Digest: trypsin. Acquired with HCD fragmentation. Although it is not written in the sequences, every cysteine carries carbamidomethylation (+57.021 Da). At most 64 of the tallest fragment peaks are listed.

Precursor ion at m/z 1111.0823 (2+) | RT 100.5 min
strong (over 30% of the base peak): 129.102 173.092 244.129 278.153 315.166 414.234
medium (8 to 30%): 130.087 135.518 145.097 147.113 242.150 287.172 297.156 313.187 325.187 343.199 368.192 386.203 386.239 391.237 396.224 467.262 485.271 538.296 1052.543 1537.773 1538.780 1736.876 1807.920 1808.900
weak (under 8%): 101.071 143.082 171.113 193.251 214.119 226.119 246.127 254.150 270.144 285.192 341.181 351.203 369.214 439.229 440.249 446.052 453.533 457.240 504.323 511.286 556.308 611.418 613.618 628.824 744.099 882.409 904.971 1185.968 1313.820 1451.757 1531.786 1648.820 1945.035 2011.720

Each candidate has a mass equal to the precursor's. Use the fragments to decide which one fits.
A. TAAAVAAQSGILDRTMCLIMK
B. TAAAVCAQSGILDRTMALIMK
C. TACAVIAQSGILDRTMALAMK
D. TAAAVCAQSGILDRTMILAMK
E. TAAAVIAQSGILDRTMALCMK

Answer: A
Tally of matched b and y ions: 13 for A, 9 for B, 3 for C, 7 for D and 7 for E.

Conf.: firm, 99%
Fragment annotation: Q immonium 101.071, y1-H2O 129.102, y1-NH3 130.087, internal AA 143.082, a2 145.097, y1 147.113, internal AV 171.113, b2 173.092, internal AAA 214.119, b3-H2O 226.119, internal AAV 242.150, b3 244.129, y2 278.153, a4 287.172, b4-H2O 297.156, internal AAAV 313.187, b4 315.166, internal QSGI 386.203, a5 386.239, y3 391.237, b5-H2O 396.224, b5 414.234, b6-H2O 467.262, b6 485.271, y4 504.323, b7-H2O 538.296, b7 556.308, y8 1052.543, y14-NH3 1648.820, y15 1736.876, y16 1807.920